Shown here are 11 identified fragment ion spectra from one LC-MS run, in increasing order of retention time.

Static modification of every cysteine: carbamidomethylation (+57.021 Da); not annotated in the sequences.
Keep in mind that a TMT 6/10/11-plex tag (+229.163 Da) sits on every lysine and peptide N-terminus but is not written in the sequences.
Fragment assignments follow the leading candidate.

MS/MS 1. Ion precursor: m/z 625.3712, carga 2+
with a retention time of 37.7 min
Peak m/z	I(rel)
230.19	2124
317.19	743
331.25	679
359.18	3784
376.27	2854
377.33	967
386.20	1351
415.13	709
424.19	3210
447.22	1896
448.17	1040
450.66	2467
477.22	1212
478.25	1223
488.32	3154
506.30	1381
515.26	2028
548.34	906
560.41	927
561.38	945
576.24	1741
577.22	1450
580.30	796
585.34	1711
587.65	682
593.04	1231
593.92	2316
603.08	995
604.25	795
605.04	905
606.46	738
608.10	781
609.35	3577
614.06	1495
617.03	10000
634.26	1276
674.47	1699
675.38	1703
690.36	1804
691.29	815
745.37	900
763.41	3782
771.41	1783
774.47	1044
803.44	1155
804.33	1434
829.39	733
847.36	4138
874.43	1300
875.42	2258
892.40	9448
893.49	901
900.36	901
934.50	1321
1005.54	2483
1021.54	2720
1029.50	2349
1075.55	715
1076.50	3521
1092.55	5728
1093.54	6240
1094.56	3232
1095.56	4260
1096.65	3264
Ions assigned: 376.27 y1; 447.22 y2; 690.36 b4; 576.24 b3; 674.47 y4; 874.43 b6; 477.22 b2; 803.44 b5; 377.33 y1 isotope; 560.41 y3; 548.34 a3; 691.29 b4 isotope; 317.19 b1
First choice: SCVNLAK, probability 99%
Mass error: +1.0 ppm

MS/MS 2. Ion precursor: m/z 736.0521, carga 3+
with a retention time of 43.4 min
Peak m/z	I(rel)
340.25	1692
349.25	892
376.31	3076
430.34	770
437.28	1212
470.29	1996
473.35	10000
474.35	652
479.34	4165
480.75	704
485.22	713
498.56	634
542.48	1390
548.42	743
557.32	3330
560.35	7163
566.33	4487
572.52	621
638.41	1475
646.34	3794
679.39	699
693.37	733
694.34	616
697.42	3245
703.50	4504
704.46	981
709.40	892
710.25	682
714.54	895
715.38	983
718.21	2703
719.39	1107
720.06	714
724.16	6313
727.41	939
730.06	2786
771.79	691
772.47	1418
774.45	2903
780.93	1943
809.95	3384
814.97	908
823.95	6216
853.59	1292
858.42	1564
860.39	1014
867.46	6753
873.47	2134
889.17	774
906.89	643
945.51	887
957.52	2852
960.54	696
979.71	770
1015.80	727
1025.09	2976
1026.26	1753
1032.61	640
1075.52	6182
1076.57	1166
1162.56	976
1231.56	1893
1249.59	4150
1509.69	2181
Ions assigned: 473.35 y2; 560.35 y3; 867.46 b14 2+; 823.95 b13 2+; 1075.52 b8; 566.33 y8 2+; 479.34 y6 2+; 1249.59 b10; 646.34 b4; 557.32 y8-H2O 2+; 697.42 y4; 376.31 y1; 774.45 b5; 957.52 y6; 730.06 prec-H2O 3+; 1509.69 b12; 873.47 b6; 780.93 y12 2+; 1231.56 b10-H2O; 858.42 b14-H2O 2+; 437.28 b6 2+; 1076.57 b8 isotope; 860.39 y5; 1162.56 b9; 814.97 b13-H2O 2+; 349.25 y4 2+; 945.51 y15 2+; 889.17 y14 2+; 430.34 b2; 480.75 b7 2+; 679.39 y4-H2O; 960.54 b7; 771.79 y12-H2O 2+; 474.35 y2 isotope; 906.89 b15-H2O 2+
First choice: SITDQVSDSSPYHSPK, probability 99%
Mass error: +1.2 ppm

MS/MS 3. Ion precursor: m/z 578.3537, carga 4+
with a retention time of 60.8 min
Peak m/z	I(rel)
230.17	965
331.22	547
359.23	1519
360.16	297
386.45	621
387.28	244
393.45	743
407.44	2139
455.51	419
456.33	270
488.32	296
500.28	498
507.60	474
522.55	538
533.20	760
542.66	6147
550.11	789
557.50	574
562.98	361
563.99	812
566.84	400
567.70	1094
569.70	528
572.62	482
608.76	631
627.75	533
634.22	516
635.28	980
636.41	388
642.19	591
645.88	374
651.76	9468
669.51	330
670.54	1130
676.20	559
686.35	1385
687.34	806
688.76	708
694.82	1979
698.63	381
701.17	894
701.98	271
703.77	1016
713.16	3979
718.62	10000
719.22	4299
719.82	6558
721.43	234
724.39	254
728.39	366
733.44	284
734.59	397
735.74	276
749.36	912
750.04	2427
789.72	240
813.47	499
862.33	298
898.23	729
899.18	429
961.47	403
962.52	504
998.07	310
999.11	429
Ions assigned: 542.66 b8 3+; 713.16 b14 3+; 407.44 b3 2+; 359.23 b1; 686.35 y7; 749.36 y12 2+; 701.17 y11 2+; 687.34 y7 isotope; 331.22 a1; 522.55 y8 2+; 813.47 b3; 488.32 y5
First choice: EPKPPFLKPTGAGQR, probability 99%
Mass error: +1.2 ppm

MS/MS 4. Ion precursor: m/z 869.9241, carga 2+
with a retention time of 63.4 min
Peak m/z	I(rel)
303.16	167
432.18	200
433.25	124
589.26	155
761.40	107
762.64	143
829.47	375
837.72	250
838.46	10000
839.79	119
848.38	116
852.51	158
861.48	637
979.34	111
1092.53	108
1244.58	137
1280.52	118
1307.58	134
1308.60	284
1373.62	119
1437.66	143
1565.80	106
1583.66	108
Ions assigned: 432.18 y3; 589.26 b3; 1307.58 b9
First choice: TEELM(ox)ELTDEQR, probability 90%
Mass error: +2.4 ppm

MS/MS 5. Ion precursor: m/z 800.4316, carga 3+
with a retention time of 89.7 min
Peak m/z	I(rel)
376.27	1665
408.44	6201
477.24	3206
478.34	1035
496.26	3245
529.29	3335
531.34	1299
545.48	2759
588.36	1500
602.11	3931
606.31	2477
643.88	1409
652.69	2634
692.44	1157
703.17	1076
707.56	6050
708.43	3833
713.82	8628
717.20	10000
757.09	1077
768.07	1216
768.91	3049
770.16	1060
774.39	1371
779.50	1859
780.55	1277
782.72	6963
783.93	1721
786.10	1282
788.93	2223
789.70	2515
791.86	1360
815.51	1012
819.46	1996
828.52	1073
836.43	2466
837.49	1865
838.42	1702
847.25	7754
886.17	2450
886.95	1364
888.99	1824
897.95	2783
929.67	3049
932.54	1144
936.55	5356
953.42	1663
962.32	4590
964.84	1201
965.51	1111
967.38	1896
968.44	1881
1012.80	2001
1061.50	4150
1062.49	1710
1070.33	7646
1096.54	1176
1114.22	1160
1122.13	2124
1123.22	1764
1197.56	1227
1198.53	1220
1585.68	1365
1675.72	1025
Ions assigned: 717.20 b8 2+; 847.25 b10 2+; 782.72 b9 2+; 408.44 b3 2+; 707.56 y4; 962.32 b12 2+; 602.11 b6 2+; 477.24 y2; 929.67 b4; 897.95 b11 2+ or y13-H2O 2+; 545.48 b5 2+; 652.69 b7 2+; 606.31 y3; 836.43 y5; 1012.80 b13 2+; 819.46 y5-NH3; 967.38 y6; 376.27 y1; 588.36 y3-H2O; 1197.56 y8; 1096.54 y7; 478.34 y2 isotope; 815.51 b3
First choice: KIDNCLTEMETETK, probability 99%
Mass error: +1.6 ppm

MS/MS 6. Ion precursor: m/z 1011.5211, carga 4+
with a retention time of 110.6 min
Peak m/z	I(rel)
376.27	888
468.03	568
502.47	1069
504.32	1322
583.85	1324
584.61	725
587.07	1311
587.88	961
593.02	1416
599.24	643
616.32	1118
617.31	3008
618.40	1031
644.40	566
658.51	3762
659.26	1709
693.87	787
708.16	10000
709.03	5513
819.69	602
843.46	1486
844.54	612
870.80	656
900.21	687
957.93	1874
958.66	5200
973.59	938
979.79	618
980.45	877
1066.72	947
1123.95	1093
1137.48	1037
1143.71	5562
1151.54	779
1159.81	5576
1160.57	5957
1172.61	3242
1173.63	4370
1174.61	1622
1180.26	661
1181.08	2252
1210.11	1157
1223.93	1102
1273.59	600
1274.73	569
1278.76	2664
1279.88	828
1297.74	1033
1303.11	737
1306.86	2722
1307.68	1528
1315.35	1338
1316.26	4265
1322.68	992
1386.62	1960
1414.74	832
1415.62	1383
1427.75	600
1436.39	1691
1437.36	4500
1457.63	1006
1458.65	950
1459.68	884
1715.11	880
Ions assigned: 708.16 b11 2+; 1143.71 y20 2+; 658.51 b10 2+; 1172.61 y9; 617.31 y3; 1386.62 a11; 1436.39 b26 2+; 843.46 b14 2+; 593.02 b9 2+; 1315.35 y24 2+; 504.32 y2; 587.07 y9 2+; 618.40 y3 isotope; 376.27 y1; 1414.74 b11; 900.21 y15 2+; 599.24 y3-H2O; 1273.59 y10; 1274.73 y10 isotope; 468.03 b7 2+
First choice: SHTPNPASYMVPSSASTSVNNPVSQTPSSGQVIQK, probability 90%
Mass error: +2.0 ppm

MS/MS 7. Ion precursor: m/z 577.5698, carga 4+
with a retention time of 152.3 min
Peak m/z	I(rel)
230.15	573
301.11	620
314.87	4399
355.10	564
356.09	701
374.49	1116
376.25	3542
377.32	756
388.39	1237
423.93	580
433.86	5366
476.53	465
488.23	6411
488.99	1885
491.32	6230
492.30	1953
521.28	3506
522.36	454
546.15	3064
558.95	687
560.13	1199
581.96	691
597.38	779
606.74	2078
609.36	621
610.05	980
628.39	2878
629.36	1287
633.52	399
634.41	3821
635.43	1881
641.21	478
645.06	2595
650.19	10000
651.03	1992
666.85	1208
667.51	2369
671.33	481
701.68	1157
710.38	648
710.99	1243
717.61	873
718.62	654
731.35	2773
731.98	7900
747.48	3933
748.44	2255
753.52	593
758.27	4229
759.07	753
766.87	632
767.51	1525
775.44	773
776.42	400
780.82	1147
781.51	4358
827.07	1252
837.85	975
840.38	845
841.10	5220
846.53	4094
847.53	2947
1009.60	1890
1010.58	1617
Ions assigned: 650.19 y9 2+; 488.23 y10 3+ or y6 2+; 491.32 y2; 433.86 y9 3+; 314.87 y3 2+; 846.53 b5; 747.48 b4; 634.41 b3; 376.25 y1; 521.28 b2; 546.15 y7 2+; 628.39 y3; 731.35 y10 2+; 748.44 b4 isotope; 492.30 y2 isotope; 1009.60 b6; 635.43 b3 isotope; 629.36 y3 isotope; 388.39 y4 2+; 666.85 b9 2+; 780.82 y11 2+; 837.85 y12 2+; 840.38 b12 2+; 775.44 y4; 377.32 y1 isotope; 710.38 b10 2+; 766.87 b11 2+; 609.36 b8 2+; 522.36 b2 isotope; 776.42 y4 isotope
First choice: YQLLVYHADSLFHDK, probability 99%
Mass error: +1.6 ppm

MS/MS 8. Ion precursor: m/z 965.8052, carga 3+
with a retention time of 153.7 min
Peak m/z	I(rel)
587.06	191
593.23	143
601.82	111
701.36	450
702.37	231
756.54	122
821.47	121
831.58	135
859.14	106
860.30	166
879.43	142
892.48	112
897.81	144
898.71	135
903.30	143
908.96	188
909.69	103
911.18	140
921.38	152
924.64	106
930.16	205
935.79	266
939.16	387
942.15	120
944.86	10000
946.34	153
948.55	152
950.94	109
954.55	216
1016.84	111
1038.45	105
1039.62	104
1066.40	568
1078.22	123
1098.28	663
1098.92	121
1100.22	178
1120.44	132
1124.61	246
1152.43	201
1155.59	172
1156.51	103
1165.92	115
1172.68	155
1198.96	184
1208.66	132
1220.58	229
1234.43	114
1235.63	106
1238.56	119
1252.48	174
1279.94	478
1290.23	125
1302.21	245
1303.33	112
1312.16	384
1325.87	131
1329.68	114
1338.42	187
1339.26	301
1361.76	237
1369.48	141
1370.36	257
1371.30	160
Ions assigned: 1098.28 b15 2+; 701.36 y6; 702.37 y6 isotope; 1220.58 y10-H2O; 1152.43 y18 2+
First choice: YAEYFLRPM(ox)LQYVCDNSPEVR, probability 90%
Mass error: +0.1 ppm

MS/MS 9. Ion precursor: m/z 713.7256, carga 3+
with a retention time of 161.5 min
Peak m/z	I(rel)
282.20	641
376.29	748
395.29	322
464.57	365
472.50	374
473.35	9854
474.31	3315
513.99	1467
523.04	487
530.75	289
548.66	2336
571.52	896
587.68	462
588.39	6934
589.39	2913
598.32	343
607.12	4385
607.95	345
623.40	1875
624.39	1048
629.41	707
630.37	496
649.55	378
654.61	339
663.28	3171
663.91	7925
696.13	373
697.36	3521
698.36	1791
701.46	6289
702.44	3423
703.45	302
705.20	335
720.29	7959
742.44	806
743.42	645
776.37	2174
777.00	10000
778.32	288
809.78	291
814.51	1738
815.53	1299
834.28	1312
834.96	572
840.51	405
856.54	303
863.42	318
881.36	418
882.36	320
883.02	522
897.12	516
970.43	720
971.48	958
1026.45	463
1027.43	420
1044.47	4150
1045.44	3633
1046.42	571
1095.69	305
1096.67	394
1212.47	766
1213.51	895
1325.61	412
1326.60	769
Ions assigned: 473.35 y2; 720.29 b11 2+; 588.39 y3; 701.46 y4; 607.12 b9 2+; 1044.47 b7; 697.36 b4; 702.44 y4 isotope; 474.31 y2 isotope; 663.28 b10 2+; 589.39 y3 isotope; 548.66 y8 2+; 776.37 b5-H2O or b12 2+; 698.36 b4 isotope; 814.51 y5; 513.99 b7-H2O 2+; 834.28 b13 2+; 571.52 b8 2+; 1212.47 b9; 376.29 y1; 1026.45 b7-H2O; 881.36 b6; 1325.61 b10; 863.42 b6-H2O; 1095.69 y8
First choice: CSGYPSYPALIIDPK, probability 99%
Mass error: +2.9 ppm

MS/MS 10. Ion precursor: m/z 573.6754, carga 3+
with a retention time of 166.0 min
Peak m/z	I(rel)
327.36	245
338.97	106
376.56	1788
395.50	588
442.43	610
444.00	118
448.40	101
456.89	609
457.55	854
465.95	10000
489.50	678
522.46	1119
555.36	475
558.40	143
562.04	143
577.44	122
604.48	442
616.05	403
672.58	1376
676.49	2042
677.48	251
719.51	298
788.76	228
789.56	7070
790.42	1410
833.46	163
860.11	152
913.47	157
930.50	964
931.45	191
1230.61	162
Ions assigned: 465.95 y6 2+; 789.56 b5; 676.49 b4; 376.56 y1; 790.42 b5 isotope; 672.58 b10 2+; 522.46 y7 2+; 930.50 y6; 489.50 y2; 456.89 y6-H2O 2+; 395.50 b5 2+; 604.48 y3; 616.05 b9 2+; 719.51 y4; 677.48 b4 isotope; 931.45 y6 isotope; 833.46 y5; 577.44 b3
First choice: SIFVLPNDDLK, probability 99%
Mass error: +1.4 ppm

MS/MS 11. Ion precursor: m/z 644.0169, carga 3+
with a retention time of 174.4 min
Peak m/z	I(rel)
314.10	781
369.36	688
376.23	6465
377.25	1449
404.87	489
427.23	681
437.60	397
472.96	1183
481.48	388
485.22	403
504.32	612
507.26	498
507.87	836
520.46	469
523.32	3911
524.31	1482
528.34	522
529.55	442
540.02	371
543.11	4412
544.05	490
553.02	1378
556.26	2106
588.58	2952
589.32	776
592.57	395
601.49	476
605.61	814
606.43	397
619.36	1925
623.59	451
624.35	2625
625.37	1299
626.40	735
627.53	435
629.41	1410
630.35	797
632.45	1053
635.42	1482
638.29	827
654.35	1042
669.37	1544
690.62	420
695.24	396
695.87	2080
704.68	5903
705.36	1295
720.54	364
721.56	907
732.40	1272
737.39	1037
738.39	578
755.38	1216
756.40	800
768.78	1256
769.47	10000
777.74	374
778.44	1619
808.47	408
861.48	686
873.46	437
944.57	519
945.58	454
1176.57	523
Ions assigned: 376.23 y1; 704.68 b11 2+; 523.32 y2; 588.58 b9 2+; 624.35 y3; 524.31 y2 isotope; 377.25 y1 isotope; 629.41 b4; 553.02 b8 2+; 625.37 y3 isotope; 768.78 b12-H2O 2+; 755.38 y4; 472.96 b7 2+; 737.39 y4-H2O; 638.29 prec-H2O 3+; 528.34 b3; 944.57 b7; 873.46 b6; 808.47 y5-H2O
First choice: QGLTPFACAMTFK, probability 99%
Mass error: +1.6 ppm

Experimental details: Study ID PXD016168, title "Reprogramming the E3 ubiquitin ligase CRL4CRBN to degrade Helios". The sample was sourced from Homo sapiens. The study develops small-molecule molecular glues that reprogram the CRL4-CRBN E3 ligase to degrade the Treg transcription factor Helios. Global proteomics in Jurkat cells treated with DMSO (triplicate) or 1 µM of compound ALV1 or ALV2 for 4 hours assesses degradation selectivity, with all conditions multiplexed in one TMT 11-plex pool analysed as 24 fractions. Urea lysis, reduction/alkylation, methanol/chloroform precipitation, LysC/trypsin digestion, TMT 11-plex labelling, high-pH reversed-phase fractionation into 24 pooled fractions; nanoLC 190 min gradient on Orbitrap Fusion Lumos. Recorded for this sample: run type: fraction series; strain: Jurkat; material: cells; health: T-cell acute lymphoblastic leukemia cell line; time: 4 hours; tmt channels: vehicle (DMSO) x3, ALV1 1 µM, ALV2 1 µM; fraction: 2. The digesting enzyme was trypsin. Note that the data were acquired on Orbitrap Fusion Lumos with CID fragmentation. Fragment masses are of low resolution, good to about 0.5 m/z.